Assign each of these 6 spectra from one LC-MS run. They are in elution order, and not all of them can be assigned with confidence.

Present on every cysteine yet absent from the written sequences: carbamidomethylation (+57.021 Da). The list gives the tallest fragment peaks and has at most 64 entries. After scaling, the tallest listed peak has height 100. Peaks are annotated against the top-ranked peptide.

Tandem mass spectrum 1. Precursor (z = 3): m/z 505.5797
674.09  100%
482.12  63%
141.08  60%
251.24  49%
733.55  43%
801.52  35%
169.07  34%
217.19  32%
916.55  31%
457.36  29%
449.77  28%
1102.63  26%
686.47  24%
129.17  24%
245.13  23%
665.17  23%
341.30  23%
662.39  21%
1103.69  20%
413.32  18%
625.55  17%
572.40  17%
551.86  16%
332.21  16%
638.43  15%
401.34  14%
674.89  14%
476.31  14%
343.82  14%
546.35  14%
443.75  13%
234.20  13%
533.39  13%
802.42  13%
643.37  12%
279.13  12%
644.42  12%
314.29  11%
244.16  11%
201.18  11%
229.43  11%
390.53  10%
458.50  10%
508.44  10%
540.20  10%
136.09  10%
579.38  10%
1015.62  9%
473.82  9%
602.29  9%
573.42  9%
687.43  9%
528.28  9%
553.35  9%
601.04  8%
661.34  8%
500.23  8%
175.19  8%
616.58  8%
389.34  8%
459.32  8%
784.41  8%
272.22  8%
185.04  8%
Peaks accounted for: 244.16 y2 +PK, 457.36 y4 +GR, 229.43 y4^2, 572.40 y5 +D, 686.47 y6 +N, 343.82 y6^2, 801.52 y7 +N[Deamidated], 401.34 y7^2, 916.55 y8 +D, 1015.62 y9 +V, 508.44 y9^2, 1102.63 y10 +S, 551.86 y10^2, 625.55 y11^2 +F, 674.09 y12^2 +P, 482.12 y13^3 +P, 169.07 b2 +AP, 413.32 b4 +PF, 129.17 y1-H2O, 784.41 y7-NH3, 141.08 a2, 449.77 y8-H2O^2 or y12^3, 458.50 y4 iso1, 687.43 y6 iso1, 802.42 y7 iso1, 1103.69 y10 iso1
First choice: APPFSVDN[Deamidated]NDGRPK
Conf.: likely, 70%
Alternative assignments: APPFSVDNN[Deamidated]DGRPK, long shot, 20%
Taxon: Toxoplasma gondii
Precursor neutral mass: 1513.717 Da

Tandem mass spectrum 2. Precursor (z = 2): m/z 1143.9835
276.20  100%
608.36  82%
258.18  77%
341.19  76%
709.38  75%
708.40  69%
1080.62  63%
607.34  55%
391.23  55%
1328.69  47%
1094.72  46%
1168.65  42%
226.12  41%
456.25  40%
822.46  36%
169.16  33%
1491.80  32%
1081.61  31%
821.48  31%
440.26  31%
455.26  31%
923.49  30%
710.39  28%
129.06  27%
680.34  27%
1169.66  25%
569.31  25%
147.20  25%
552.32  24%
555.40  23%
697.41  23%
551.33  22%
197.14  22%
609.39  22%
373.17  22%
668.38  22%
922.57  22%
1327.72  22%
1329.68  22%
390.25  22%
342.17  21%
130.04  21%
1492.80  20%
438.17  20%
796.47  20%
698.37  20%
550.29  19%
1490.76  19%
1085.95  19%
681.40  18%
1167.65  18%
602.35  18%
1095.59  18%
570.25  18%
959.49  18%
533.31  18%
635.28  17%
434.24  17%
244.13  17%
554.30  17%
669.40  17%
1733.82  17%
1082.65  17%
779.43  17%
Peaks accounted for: 147.20 y1 +K, 276.20 y2 +E, 391.23 y3 +N[Deamidated], 551.33 y4 +C, 608.36 y5 +G, 709.38 y6 +T, 822.46 y7 +L, 923.49 y8 +T, 1081.61 y10 +GT, 1168.65 y11 +S, 1328.69 y12 +C, 1491.80 y13 +Y, 1733.82 y15 +NQ, 1094.72 y19^2, 197.14 b2 +VP, 440.26 b4 +QD, 554.30 b5 +N, 668.38 b6 +N, 796.47 b7 +Q, 959.49 b8 +Y, 373.17 y3-H2O, 533.31 y4-H2O, 779.43 b7-NH3, 169.16 a2, 609.39 y5 iso1, 710.39 y6 iso1, 1082.65 y10 iso1, 1169.66 y11 iso1, 1329.68 y12 iso1, 1492.80 y13 iso1
First choice: VPQDNNQYCSGTTLTGCN[Deamidated]EK
Conf.: very likely, 95%
Alternative assignments: none found
Backbone bonds with an ion: 17 of 19
Precursor neutral mass: 2285.952 Da

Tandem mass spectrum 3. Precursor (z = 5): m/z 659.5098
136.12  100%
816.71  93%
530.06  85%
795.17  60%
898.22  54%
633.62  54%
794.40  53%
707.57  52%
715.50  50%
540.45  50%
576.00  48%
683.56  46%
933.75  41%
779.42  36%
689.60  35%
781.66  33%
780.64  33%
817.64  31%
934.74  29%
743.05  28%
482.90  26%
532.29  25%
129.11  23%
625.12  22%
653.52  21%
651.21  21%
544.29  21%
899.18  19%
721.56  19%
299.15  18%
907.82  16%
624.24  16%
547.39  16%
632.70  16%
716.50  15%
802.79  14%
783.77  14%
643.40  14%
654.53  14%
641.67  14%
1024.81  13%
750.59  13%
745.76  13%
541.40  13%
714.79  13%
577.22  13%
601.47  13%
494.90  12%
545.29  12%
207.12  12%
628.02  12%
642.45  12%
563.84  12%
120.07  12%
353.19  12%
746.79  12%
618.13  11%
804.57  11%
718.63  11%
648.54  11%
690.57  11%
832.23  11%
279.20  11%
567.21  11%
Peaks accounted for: 779.42 y6, 482.90 y8^2 +GK, 576.00 y10^2 +AN[Deamidated], 633.62 y11^2 +D, 714.79 y12^2 +Y, 750.59 y13^2 +A, 832.23 y14^2 +Y, 643.40 b11^2, 707.57 b12^2 +Q, 816.71 b14^2 +FA, 898.22 b15^2 +Y, 933.75 b16^2 +A, 715.50 b18^3 +YD, 299.15 a2, 540.45 y9^2 or b5, 120.07 imm. F, 136.12 imm. Y
First choice: YYAAAHNLRPQQFAYAYDAN[Deamidated]GKPM[Oxidation]SWSR
Conf.: likely, 70%
Alternative assignments: anything else, long shot, 30%
Precursor neutral mass: 3292.513 Da

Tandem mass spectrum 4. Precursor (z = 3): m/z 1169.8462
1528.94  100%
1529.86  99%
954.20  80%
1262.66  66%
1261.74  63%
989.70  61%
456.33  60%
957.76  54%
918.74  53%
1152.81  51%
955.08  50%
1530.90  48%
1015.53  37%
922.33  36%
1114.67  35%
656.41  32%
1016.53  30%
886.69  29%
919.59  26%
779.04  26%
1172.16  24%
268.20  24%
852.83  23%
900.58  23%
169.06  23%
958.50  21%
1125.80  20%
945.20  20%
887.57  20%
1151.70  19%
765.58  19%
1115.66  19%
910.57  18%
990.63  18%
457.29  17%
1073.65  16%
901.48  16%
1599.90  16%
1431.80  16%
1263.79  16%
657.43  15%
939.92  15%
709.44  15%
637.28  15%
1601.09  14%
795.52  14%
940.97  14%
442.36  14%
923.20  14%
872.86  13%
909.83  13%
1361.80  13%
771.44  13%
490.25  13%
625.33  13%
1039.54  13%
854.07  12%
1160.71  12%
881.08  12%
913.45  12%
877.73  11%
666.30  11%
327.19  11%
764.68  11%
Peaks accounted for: 456.33 y4, 656.41 y6 +AE, 771.44 y7 +D, 900.58 y8 +E, 1015.53 y9 +D, 1114.67 y10 +V, 1261.74 y11 +F, 1431.80 y13 +AV, 1528.94 y14 +P, 1599.90 y15 +A, 958.50 y19^2, 1152.81 y23-H2O^2, 327.19 b4-H2O, 490.25 b5-H2O, 910.57 b18-H2O^2, 637.28 b6-H2O or b19^3, 457.29 y4 iso1, 657.43 y6 iso1, 901.48 y8 iso1, 1016.53 y9 iso1, 1115.66 y10 iso1, 1529.86 y14 iso1, 1601.09 y15 iso1
First choice: Q[Deamidated]GTGYM[Oxidation]VGHHTMSSTMGGAAPAVFVDEDAEPSPR
Conf.: likely, 65%
Alternative assignments: Q[Deamidated]GTGYMVGHHTM[Oxidation]SSTMGGAAPAVFVDEDAEPSPR, long shot, 10%; anything else, long shot, 25%
Precursor neutral mass: 3506.517 Da

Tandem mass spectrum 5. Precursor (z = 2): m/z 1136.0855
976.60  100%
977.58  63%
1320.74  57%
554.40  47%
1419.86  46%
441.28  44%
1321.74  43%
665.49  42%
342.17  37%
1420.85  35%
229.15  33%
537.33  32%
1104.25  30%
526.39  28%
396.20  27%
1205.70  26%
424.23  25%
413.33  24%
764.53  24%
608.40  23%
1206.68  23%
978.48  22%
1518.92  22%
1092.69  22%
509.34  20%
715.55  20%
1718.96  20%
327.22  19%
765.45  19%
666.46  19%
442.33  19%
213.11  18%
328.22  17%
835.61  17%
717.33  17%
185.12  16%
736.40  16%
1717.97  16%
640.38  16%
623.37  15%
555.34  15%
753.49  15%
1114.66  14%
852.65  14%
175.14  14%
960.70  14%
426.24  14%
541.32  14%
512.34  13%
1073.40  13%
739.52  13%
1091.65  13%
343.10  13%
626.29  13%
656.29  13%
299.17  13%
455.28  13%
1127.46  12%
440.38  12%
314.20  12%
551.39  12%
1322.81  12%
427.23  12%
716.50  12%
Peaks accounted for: 551.39 y4, 665.49 y5 +N, 764.53 y6 +V, 976.60 y8 +PD, 1091.65 y9 +D, 1206.68 y10 +N[Deamidated], 1320.74 y11 +N, 1419.86 y12 +V, 1518.92 y13 +V, 1717.97 y15 +AQ, 327.22 b3 +LVN, 441.28 b4 +N, 554.40 b5 +I, 753.49 b7 +AQ, 852.65 b8 +V, 424.23 b4-NH3, 537.33 b5-NH3, 608.40 b6-NH3, 835.61 b8-NH3, 299.17 a3, 413.33 a4, 526.39 a5, 1127.46 precursor-H2O^2, 555.34 b5 iso1, 666.46 y5 iso1, 977.58 y8 iso1, 1321.74 y11 iso1, 1420.85 y12 iso1, 1718.96 y15 iso1
First choice: LVNNIAQVVNN[Deamidated]DPDVNQYLK
Conf.: toss-up, 40%
Alternative assignments: LVNNIAQVVN[Deamidated]NDPDVNQYLK, long shot, 35%; LVNNIAQVVNNDPDVN[Deamidated]QYLK, long shot, 20%
Taxon: Toxoplasma gondii
Precursor neutral mass: 2270.156 Da

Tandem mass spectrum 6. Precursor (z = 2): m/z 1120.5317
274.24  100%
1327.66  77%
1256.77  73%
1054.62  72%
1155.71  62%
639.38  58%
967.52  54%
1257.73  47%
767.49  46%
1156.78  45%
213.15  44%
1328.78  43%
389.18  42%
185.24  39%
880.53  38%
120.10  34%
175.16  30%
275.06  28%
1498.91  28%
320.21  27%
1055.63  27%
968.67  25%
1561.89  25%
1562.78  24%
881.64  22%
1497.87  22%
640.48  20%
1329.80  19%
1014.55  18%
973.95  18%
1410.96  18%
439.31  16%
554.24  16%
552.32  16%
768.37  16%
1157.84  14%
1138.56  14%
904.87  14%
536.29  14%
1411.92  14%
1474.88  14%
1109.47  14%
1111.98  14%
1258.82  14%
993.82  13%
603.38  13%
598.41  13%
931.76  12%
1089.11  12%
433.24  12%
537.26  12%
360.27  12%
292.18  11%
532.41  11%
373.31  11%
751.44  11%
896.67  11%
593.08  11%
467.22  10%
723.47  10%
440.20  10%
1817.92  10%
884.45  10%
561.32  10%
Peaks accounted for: 175.16 y1 +R, 274.24 y2 +V, 389.18 y3 +D, 552.32 y4 +Y, 639.38 y5 +S, 767.49 y6 +Q, 880.53 y7 +L, 967.52 y8 +S, 1054.62 y9 +S, 1155.71 y10 +T, 1256.77 y11 +T, 1327.66 y12 +A, 1474.88 y13 +M[Oxidation], 1561.89 y14 +S, 1014.55 y18^2, 213.15 b2 +LV, 360.27 b3 +F, 532.41 b5 +N[Deamidated]G, 1138.56 y10-NH3, 185.24 a2, 120.10 imm. F, 640.48 y5 iso1, 768.37 y6 iso1, 881.64 y7 iso1, 968.67 y8 iso1, 1055.63 y9 iso1, 1156.78 y10 iso1, 1257.73 y11 iso1, 1328.78 y12 iso1, 1562.78 y14 iso1
First choice: LVFN[Deamidated]GFSM[Oxidation]ATTSSLQSYDVR
Conf.: very likely, 90%
Alternative assignments: none found
Backbone bonds with an ion: 17 of 19
Taxon: Toxoplasma gondii
Precursor neutral mass: 2239.049 Da

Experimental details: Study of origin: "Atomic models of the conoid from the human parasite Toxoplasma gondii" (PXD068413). The sample was sourced from Toxoplasma gondii. The peptides come from proteins digested with trypsin. For these measurements the instrument was Orbitrap Eclipse. Fragment tolerance: 0.5 m/z.